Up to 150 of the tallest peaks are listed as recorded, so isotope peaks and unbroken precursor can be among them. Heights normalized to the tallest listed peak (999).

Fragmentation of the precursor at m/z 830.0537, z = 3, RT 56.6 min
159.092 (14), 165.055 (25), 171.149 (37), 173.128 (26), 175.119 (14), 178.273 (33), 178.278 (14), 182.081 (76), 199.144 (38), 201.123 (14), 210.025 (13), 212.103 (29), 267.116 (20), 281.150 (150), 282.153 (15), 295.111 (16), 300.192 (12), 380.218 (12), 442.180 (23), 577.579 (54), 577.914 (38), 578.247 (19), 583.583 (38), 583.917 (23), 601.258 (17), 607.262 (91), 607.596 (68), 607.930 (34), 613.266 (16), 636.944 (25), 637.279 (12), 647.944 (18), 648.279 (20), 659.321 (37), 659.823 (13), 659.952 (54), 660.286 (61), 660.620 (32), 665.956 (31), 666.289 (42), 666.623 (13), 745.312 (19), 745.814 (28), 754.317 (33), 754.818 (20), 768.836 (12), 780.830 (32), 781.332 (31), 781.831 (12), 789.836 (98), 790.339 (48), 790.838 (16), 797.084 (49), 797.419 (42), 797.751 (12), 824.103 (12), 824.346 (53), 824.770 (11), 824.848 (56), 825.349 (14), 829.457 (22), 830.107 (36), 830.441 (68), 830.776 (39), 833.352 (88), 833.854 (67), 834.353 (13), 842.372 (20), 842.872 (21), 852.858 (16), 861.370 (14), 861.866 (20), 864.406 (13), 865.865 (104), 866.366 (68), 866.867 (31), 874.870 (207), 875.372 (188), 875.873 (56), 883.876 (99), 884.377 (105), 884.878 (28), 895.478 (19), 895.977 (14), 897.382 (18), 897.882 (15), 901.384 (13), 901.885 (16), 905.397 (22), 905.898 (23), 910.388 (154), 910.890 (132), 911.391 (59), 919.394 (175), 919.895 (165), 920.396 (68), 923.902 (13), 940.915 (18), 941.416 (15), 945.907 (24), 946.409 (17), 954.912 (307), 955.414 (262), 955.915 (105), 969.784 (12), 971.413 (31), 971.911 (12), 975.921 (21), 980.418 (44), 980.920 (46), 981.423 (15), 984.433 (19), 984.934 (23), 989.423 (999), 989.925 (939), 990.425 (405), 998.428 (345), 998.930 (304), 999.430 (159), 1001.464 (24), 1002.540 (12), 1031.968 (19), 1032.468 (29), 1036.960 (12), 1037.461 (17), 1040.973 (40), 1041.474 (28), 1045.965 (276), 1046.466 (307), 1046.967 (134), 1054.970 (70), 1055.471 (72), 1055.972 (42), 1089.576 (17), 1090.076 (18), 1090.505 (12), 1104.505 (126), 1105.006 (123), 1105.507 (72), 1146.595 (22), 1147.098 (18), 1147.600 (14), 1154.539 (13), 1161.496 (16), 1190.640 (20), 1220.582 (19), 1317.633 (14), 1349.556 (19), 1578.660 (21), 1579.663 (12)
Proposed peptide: MYFLTAHHC(+57.02)GMGTASTAASIVVY 0.99
PTMs: carbamidomethylation on C9; Chemical formula: C110H166N28O32S3; Intensity explained: 78%; Bond coverage: 16 of 22; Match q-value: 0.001; From protein: Protease 1 (P15636); Residues: 255-277; Species: Achromobacter lyticus; Measured neutral mass: 2487.139 Da
Explained peaks: y1 +Y (182.081); y2 +V (281.150); y3 +V (380.218); b2 +MY (295.111); b3 +F (442.180); b7 (864.406); b8 +H (1001.464); b9 +C(+57.02) (1161.496); b11 +GM (1349.556); b13²⁺ +GT (754.317); b14 +A (1578.660); b14²⁺ (789.836); b15²⁺ +S (833.352); b16²⁺ +T (883.876); b17²⁺ +A (919.394); b18²⁺ +A (954.912); b19²⁺ +S (998.428); b20²⁺ +I (1054.970); b21²⁺ +V (1104.505); b13-H2O²⁺ (745.312); b14-H2O²⁺ (780.830); b15-H2O²⁺ (824.346); b16-H2O²⁺ (874.870); b17-H2O²⁺ (910.388); b18-H2O²⁺ (945.907); b19-H2O²⁺ (989.423); b20-H2O²⁺ (1045.965); a2 (267.116); VV-CO internal (171.149); SI-CO internal (173.128); VV internal (199.144); SI internal (201.123); SIV internal (300.192); y2 13C (282.153); b13-H2O²⁺ 13C (745.814); b13²⁺ 13C (754.818); b14-H2O²⁺ 13C (781.332); b14-H2O²⁺ 13C2 (781.831); b14²⁺ 13C (790.339); b14²⁺ 13C2 (790.838); b15-H2O²⁺ 13C (824.848); b15-H2O²⁺ 13C2 (825.349); b15²⁺ 13C (833.854); b15²⁺ 13C2 (834.353); b16-H2O²⁺ 13C (875.372); b16-H2O²⁺ 13C2 (875.873); b16²⁺ 13C (884.377); b16²⁺ 13C2 (884.878); b17-H2O²⁺ 13C (910.890); b17-H2O²⁺ 13C2 (911.391); b17²⁺ 13C (919.895); b17²⁺ 13C2 (920.396); b18-H2O²⁺ 13C (946.409); b18²⁺ 13C (955.414); b18²⁺ 13C2 (955.915); b19-H2O²⁺ 13C (989.925); b19-H2O²⁺ 13C2 (990.425); b19²⁺ 13C (998.930); b19²⁺ 13C2 (999.430); b20-H2O²⁺ 13C (1046.466); b20-H2O²⁺ 13C2 (1046.967); b20²⁺ 13C (1055.471); b20²⁺ 13C2 (1055.972); b21²⁺ 13C (1105.006); b21²⁺ 13C2 (1105.507); b14 13C (1579.663)

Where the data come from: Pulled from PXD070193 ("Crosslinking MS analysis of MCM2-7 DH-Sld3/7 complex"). In terms of species, the sample is from Saccharomyces cerevisiae. Digestion enzyme: trypsin. Run on Orbitrap Fusion Lumos.